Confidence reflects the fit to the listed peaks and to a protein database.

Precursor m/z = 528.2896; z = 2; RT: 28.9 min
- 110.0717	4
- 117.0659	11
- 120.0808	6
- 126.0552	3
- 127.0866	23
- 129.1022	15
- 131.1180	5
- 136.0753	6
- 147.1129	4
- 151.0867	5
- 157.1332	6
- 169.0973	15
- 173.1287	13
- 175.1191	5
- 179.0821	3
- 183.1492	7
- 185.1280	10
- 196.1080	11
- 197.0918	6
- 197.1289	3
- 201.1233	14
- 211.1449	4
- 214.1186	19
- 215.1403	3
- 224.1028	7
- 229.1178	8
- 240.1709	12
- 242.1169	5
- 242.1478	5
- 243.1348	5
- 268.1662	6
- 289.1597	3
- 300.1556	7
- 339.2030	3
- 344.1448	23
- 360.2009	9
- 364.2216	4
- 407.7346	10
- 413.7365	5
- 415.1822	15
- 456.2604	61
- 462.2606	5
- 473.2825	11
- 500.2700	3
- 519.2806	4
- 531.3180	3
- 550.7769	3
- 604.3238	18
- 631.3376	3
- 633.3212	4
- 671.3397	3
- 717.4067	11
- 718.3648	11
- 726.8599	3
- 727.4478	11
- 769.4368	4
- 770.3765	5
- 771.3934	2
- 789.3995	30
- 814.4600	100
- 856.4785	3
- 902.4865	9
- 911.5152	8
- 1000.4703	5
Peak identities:
a1+ 117.0659
internal-IA-CO 157.1332
y1+ 175.1191
internal-PL-CO 183.1492
internal-IA 185.1280
internal-PL 211.1449
a2+ 214.1186
b2-H2O+ 224.1028
b2+ 242.1169
internal-IAG 242.1478
y3+ 289.1597
y4+ 360.2009
y8++ 407.7346
y9++ 456.2604
y5+ 473.2825
precursor-H2O++ 519.2806
y6+ 604.3238
y7+ 717.4067
y8+ 814.4600
y9+ 911.5152
Peptide candidates:
- (cam)-SPPLMIAGGR: 0.85
Modifications: carbamidomethylation on the N-terminus
Theoretical neutral mass: 1054.5593 Da
Mass error: +5.0 ppm
Intensity explained: 48%
Bonds covered: 8 of 9
Taxon: Scophthalmus maximus
Observed mass: 1054.565 Da
Order not fixed by the main ion series: none

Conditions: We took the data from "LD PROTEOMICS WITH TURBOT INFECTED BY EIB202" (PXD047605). The sample comes from Scophthalmus maximus. For digestion, trypsin was used. Recorded with HCD fragmentation (instrument: Q Exactive HF).